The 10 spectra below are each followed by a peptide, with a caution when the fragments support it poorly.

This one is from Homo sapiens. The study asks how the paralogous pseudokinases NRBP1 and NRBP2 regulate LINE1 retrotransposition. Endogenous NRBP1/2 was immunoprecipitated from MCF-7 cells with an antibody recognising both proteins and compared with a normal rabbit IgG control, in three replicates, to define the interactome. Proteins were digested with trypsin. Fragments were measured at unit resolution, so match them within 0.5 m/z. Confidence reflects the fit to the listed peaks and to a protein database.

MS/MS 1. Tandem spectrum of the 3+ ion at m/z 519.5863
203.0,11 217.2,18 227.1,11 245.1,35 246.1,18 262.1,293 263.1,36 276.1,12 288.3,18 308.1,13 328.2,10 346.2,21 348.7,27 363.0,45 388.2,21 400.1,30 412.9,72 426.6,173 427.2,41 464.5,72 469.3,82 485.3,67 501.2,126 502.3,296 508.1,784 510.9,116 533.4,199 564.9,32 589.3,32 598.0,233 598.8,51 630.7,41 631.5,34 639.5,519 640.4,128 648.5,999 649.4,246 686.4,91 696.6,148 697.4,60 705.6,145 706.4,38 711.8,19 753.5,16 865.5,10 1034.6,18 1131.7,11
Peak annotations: 348.7 y5++, 412.9 y6++ +Q, 469.3 y7++ +I, 598.0 y9++ +EQ, 705.6 y11++ +NT, 363.0 b3 +FNT, 426.6 y10-H2O+++, 346.2 b3-NH3, 262.1 y2 or b2, 533.4 y8++ or y4, 639.5 b10-H2O++ or y10-H2O++, 648.5 y10++ or b10++, 696.6 y11-H2O++ or y5
Call: FNTEQIQYRDSR
Conf.: 0.99
Calculated monoisotopic mass: 1555.7379 Da | Protein: Protein FAM83B (FAM83B, Q5T0W9) | Measured neutral mass: 1555.737 Da

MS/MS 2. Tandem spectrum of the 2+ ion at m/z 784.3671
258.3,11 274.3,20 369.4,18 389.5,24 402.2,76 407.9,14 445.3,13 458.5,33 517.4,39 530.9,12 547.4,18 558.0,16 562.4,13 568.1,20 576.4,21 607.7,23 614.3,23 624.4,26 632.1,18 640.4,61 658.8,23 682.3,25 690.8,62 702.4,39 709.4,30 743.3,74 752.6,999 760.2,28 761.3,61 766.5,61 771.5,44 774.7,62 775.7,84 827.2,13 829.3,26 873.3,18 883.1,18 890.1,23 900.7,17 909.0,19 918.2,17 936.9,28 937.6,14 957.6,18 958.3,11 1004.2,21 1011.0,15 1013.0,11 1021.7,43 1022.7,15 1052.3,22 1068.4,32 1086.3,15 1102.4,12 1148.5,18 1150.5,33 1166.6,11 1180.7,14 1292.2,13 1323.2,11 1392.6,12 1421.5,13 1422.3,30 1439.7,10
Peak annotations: 402.2 y3 +RVK, 517.4 y4 +D, 761.3 y6 +ED, 1021.7 y8 +LM(+15.99), 1150.5 y9 +E, 614.3 y5-H2O, 743.3 y6-H2O, 775.7 prec-H2O++, 1022.7 y8 iso1
Call: STTQELM(+15.99)EDDRVK
Conf.: 0.99
Calculated monoisotopic mass: 1566.7196 Da | Protein: Epiplakin (EPPK1, P58107) | Measured neutral mass: 1566.720 Da

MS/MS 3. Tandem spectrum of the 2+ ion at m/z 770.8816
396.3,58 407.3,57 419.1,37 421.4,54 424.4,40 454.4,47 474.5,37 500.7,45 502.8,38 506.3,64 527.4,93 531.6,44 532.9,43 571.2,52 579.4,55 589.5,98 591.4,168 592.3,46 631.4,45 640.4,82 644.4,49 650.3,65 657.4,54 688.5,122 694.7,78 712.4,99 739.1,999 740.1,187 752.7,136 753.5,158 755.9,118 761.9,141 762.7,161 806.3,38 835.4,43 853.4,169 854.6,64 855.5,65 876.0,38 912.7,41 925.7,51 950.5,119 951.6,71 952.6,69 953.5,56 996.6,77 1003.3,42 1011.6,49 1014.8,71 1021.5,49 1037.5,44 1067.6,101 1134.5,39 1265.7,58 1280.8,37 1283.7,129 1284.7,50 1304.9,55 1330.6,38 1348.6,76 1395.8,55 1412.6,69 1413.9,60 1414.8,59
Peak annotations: 407.3 y3 +M(+15.99)LK, 591.4 y5 +AL, 853.4 y7 +FD, 1067.6 y9 +DV, 1283.7 y11 +TD, 589.5 b5, 835.4 b7 +VF, 950.5 b8 +D, 1021.5 b9 +A, 1134.5 b10 +L, 1265.7 y11-H2O, 1395.8 y12-NH3, 688.5 b6 or y6-H2O, 761.9 prec-H2O++, 592.3 y5 iso1, 854.6 y7 iso1, 951.6 b8 iso1, 1284.7 y11 iso1
Call: KETDDVFDALM(+15.99)LK
Conf.: 0.99
Calculated monoisotopic mass: 1539.7491 Da | Protein: Grainyhead-like protein 2 homolog (GRHL2, Q6ISB3) | Measured neutral mass: 1539.749 Da

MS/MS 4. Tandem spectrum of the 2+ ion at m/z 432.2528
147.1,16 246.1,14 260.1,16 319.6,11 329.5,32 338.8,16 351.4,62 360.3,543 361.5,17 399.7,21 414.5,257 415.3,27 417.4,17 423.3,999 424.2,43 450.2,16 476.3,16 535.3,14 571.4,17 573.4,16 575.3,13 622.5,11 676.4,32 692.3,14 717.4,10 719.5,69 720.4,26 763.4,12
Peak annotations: 147.1 y1 +K, 719.5 y6, 360.3 y6++, 476.3 b5, 717.4 b7 +LK, 351.4 y6-H2O++, 423.3 prec-H2O++, 720.4 y6 iso1
Call: GSPSFLKK
Conf.: 0.99
Calculated monoisotopic mass: 862.4913 Da | Protein: Protein FAM83B (FAM83B, Q5T0W9) | Measured neutral mass: 862.491 Da

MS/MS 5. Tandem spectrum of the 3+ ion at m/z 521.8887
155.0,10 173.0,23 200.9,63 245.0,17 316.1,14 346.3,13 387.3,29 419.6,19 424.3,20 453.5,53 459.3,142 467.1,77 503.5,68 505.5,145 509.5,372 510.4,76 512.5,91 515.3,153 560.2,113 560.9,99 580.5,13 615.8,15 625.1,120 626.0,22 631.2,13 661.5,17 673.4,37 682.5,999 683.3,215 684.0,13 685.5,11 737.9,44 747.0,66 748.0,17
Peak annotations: 467.1 y8++, 560.2 y10++ +GE, 625.1 y11++ +E, 682.5 y12++ +D, 747.0 y13++ +E, 200.9 b2 +AE, 387.3 y3-H2O, 673.4 y12-H2O++, 737.9 y13-H2O++, 173.0 a2
Call: AEDEGEGGREETER
Conf.: 0.99
Calculated monoisotopic mass: 1562.6445 Da | Protein: PAXIP1-associated glutamate-rich protein 1 (PAGR1, Q9BTK6) | Measured neutral mass: 1562.644 Da

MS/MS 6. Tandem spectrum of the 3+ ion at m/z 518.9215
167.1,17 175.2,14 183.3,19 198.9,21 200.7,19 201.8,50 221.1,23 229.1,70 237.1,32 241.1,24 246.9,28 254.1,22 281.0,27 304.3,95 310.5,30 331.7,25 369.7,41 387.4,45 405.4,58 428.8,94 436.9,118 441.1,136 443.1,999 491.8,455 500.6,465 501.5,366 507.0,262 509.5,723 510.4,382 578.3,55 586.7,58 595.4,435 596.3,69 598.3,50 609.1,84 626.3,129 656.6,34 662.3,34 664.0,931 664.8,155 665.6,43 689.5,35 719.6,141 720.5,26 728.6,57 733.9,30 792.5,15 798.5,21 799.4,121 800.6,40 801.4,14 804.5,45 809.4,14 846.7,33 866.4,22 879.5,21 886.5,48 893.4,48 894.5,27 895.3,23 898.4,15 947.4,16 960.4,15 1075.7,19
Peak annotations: 304.3 y2 +ER, 662.3 y5 +KTE, 331.7 y5++, 947.4 y8 +VGE, 595.4 y10++ +NQ, 664.0 y11++ +H, 443.1 y11+++, 728.6 y12++ +E, 229.1 b2 +VE, 893.4 b8, 626.3 b11++ +KTE, 436.9 y11-H2O+++, 719.6 y12-H2O++, 894.5 b8 iso1
Call: VEHNQVGEKTEER
Conf.: 0.99
Calculated monoisotopic mass: 1553.7434 Da | Protein: Isoform Gamma of Lamina-associated polypeptide 2, isoforms beta/gamma (TMPO, P42167-2) | Measured neutral mass: 1553.743 Da

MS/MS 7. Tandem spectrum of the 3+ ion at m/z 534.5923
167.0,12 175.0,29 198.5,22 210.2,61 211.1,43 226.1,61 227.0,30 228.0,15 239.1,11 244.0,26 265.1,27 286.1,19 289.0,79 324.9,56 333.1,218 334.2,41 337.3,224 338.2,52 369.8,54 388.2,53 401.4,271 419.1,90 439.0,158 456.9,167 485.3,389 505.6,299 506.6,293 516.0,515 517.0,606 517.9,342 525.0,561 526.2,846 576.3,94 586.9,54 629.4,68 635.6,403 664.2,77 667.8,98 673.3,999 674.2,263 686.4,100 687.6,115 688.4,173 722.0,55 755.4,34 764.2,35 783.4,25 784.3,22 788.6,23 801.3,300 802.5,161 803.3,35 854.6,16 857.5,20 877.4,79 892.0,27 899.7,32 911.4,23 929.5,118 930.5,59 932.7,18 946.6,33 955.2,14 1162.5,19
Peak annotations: 175.0 y1 +R, 333.1 y3 +TG, 576.3 y6 +GAD, 673.3 y7 +P, 337.3 y7++, 687.6 y15++, 485.3 b5, 629.4 b7 +GS, 686.4 b8 +G, 929.5 b10 +DK, 635.6 b14++, 210.2 b2-H2O, 911.4 b10-H2O, 401.4 y8++ or b9++, 801.3 b9 or y8, 674.2 y7 iso1, 930.5 b10 iso1
Call: ARDAAGSGDKPGADTGR
Conf.: 0.99
Calculated monoisotopic mass: 1600.7554 Da | Protein: Large ribosomal subunit protein mL53 (MRPL53, Q96EL3) | Measured neutral mass: 1600.755 Da

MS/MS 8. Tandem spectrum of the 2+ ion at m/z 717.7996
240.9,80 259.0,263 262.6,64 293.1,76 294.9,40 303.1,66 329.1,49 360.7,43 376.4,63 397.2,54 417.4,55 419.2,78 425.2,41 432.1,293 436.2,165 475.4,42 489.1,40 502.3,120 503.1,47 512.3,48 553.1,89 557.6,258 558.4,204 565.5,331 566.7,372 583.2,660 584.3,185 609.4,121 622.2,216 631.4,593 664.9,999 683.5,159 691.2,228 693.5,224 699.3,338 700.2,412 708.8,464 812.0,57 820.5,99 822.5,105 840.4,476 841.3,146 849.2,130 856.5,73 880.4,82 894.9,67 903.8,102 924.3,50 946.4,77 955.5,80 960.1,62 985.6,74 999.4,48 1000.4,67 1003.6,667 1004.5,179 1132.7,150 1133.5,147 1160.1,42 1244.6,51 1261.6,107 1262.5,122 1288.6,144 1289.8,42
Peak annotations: 436.2 y3 +C(+57.02)EK, 583.2 y4 +F, 840.4 y6 +EK, 1003.6 y7 +Y, 502.3 y7++, 1132.7 y8 +E, 566.7 y8++, 1261.6 y9 +E, 631.4 y9++, 303.1 b2 +(+42.01)-ME, 432.1 b3 +E, 999.4 b7, 1288.6 b9 +C(+57.02)E, 259.0 y2-NH3, 419.2 y3-NH3, 822.5 y6-H2O, 985.6 y7-H2O, 1244.6 y9-NH3, 708.8 prec-H2O++, 584.3 y4 iso1, 841.3 y6 iso1, 1004.5 y7 iso1
Call: (+42.01)-MEEYEKFC(+57.02)EK
Conf.: 0.99
Calculated monoisotopic mass: 1433.5843 Da | Protein: Centriolar coiled-coil protein of 110 kDa (CCP110, O43303) | Measured neutral mass: 1433.585 Da

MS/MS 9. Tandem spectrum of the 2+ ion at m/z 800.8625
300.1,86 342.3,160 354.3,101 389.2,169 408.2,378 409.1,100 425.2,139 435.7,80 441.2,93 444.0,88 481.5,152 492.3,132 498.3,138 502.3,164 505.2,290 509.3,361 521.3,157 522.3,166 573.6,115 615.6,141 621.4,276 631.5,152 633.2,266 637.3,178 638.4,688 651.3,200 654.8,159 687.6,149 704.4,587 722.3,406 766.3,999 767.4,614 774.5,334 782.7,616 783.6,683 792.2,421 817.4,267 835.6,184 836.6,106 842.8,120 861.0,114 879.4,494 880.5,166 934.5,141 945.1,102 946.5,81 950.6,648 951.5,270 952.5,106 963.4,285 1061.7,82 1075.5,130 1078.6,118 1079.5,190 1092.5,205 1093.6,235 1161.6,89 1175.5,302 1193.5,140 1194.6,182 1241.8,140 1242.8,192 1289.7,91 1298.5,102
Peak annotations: 408.2 y3 +NM(+15.99)K, 509.3 y4 +T, 638.4 y5 +E, 766.3 y6 +Q, 879.4 y7 +L, 950.6 y8 +A, 1078.6 y9 +Q, 1241.8 y10 +Y, 651.3 b5, 722.3 b6 +A, 963.4 b8 +LQ, 1092.5 b9 +E, 1193.5 b10 +T, 505.2 b4-H2O, 633.2 b5-H2O, 704.4 b6-H2O, 817.4 b7-H2O, 946.5 b8-NH3, 1075.5 b9-NH3, 1175.5 b10-H2O, 792.2 prec-H2O++, 409.1 y3 iso1, 767.4 y6 iso1, 880.5 y7 iso1, 951.5 y8 iso1
Call: ETEYQALQETNM(+15.99)K
Conf.: 0.99
Calculated monoisotopic mass: 1599.7087 Da | Protein: Thyroid receptor-interacting protein 11 (TRIP11, Q15643) | Measured neutral mass: 1599.710 Da

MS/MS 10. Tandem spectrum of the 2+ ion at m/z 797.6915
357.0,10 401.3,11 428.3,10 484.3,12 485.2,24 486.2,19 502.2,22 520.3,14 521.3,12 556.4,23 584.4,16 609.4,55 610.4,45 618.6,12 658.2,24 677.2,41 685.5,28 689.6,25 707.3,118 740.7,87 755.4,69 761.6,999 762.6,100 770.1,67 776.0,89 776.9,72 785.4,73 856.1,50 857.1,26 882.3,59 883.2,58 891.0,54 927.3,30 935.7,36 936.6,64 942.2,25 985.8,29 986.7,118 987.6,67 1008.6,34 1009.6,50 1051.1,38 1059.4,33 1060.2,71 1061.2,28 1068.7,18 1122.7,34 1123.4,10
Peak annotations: none
Call: no peptide assigned
Measured neutral mass: 1593.368 Da